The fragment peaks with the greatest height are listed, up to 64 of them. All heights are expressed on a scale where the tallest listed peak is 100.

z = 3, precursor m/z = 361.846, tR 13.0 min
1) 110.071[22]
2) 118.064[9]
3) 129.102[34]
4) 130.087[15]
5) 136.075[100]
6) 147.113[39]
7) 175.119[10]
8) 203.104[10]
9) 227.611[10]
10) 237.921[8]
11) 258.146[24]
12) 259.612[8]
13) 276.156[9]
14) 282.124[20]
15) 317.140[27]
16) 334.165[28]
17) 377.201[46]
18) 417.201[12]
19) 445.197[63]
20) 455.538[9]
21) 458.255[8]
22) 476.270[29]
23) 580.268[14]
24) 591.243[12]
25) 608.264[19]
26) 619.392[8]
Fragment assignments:
147.11 → y1+
276.16 → y2+
377.20 → y3+
476.27 → y4+
317.14 → b2+
445.20 → b3+
608.26 → b4+
129.10 → y1-H2O+
130.09 → y1-NH3+
258.15 → y2-H2O+
458.26 → y4-H2O+
591.24 → b4-NH3+
417.20 → a3+
580.27 → a4+
136.08 → Imm-Y
Candidate sequences:
1. RC[Carbamidomethyl]QYVTEK (99%)
Modified residues: carbamidomethylation on C2
Elemental formula: C45H74N14O15S
Residues the ladder does not order: R1-C2

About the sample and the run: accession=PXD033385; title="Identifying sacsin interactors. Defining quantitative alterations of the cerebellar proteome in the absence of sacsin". Organisms in this study: Homo sapiens and Mus musculus. Recorded for this sample: strain: C57BL/6; material: cerebellum; genotype: wild type; extract: whole tissue lysate (8 M urea); method: Orbitrap Exploris 480. Enzyme: trypsin. The fragmentation method was HCD.